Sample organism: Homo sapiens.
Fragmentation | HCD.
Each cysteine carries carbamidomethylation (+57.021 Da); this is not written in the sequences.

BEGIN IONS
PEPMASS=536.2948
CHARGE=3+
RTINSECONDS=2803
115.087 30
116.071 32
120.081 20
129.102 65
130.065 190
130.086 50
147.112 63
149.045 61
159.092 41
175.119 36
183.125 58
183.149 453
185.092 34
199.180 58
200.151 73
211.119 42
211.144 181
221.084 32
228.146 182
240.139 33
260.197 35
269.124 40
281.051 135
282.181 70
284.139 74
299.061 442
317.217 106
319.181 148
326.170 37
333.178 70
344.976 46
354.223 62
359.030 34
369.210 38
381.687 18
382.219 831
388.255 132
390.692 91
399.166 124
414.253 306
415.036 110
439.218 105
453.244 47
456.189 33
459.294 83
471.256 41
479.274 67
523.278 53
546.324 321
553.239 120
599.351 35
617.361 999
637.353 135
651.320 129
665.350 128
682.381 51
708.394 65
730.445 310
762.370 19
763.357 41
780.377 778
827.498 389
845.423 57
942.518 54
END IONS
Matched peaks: 129.102 y1-H2O, 130.086 y1-NH3, 147.112 y1, 159.092 immonium W, 183.149 internal PL-CO, 200.151 a2, 211.119 b2-NH3, 211.144 internal PL, 228.146 b2, 240.139 b5++, 260.197 y2, 282.181 internal PLA, 284.139 internal PW, 317.217 y3, 326.170 internal DPL, 333.178 b6++, 354.223 a4, 369.210 internal PLAS, 381.687 b7-H2O++, 382.219 b4, 388.255 y4, 390.692 b7++, 399.166 internal PWD, 414.253 y9++, 439.218 b8++, 456.189 internal GPWD, 459.294 y5, 479.274 b5, 546.324 y6, 553.239 internal PGPWD, 599.351 y7-H2O, 617.361 y7, 637.353 a6, 665.350 b6, 730.445 y8, 762.370 b7-H2O, 763.357 b7-NH3, 780.377 b7, 827.498 y9, 942.518 y10
Peptide call: RAPGPWDPLASAAGLK
Conf.: near certain, 99%
Alternative assignments: none in contention
PTMs: none; Monoisotopic mass: 1605.8627 Da; Precursor mass error: -0.1 ppm; Protein's organism: Homo sapiens; Measured neutral mass: 1605.863 Da; Order not fixed by the main ion series: R1-A2, P3-G4